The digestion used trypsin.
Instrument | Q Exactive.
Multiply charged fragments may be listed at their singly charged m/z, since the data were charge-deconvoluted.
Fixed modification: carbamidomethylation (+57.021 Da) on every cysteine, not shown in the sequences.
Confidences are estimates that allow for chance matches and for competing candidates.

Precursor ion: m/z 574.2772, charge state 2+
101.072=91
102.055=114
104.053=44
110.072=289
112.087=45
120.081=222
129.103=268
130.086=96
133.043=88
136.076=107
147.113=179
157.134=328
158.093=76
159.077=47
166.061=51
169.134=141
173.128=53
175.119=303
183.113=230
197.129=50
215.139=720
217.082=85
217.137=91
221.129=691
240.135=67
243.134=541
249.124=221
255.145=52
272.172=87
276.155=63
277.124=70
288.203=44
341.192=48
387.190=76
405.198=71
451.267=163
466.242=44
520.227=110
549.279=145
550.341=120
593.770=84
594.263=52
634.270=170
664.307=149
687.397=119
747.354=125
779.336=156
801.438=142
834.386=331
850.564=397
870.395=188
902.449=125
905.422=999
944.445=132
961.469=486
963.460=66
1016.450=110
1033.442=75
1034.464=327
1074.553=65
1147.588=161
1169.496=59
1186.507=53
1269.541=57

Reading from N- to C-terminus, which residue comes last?
Lysine (K)

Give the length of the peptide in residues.
Residues: 10.

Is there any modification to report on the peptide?
No modification to report.

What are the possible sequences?
IEASLNDEEK [firm]

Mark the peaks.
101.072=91 [?]
102.055=114 [imm(E)]
104.053=44 [?]
110.072=289 [?]
112.087=45 [?]
120.081=222 [?]
129.103=268 [y1-18]
130.086=96 [y1-17]
133.043=88 [?]
136.076=107 [?]
147.113=179 [y1]
157.134=328 [?]
158.093=76 [?]
159.077=47 [?]
166.061=51 [?]
169.134=141 [?]
173.128=53 [?]
175.119=303 [?]
183.113=230 [?]
197.129=50 [?]
215.139=720 [a2]
217.082=85 [?]
217.137=91 [?]
221.129=691 [?]
240.135=67 [?]
243.134=541 [b2]
249.124=221 [?]
255.145=52 [?]
272.172=87 [?]
276.155=63 [y2]
277.124=70 [?]
288.203=44 [?]
341.192=48 [?]
387.190=76 [y3-18]
405.198=71 [y3]
451.267=163 [?]
466.242=44 [?]
520.227=110 [y4]
549.279=145 [?]
550.341=120 [?]
593.770=84 [?]
594.263=52 [?]
634.270=170 [y5]
664.307=149 [?]
687.397=119 [?]
747.354=125 [y6]
779.336=156 [?]
801.438=142 [?]
834.386=331 [y7]
850.564=397 [?]
870.395=188 [?]
902.449=125 [?]
905.422=999 [y8]
944.445=132 [?]
961.469=486 [?]
963.460=66 [?]
1016.450=110 [y9-18]
1033.442=75 [?]
1034.464=327 [y9]
1074.553=65 [?]
1147.588=161 [?]
1169.496=59 [?]
1186.507=53 [?]
1269.541=57 [?]

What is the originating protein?
Cilia- and flagella-associated protein 36 (Tb10.70.1130, Q38B23), residues 149 to 158.

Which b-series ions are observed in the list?
b2.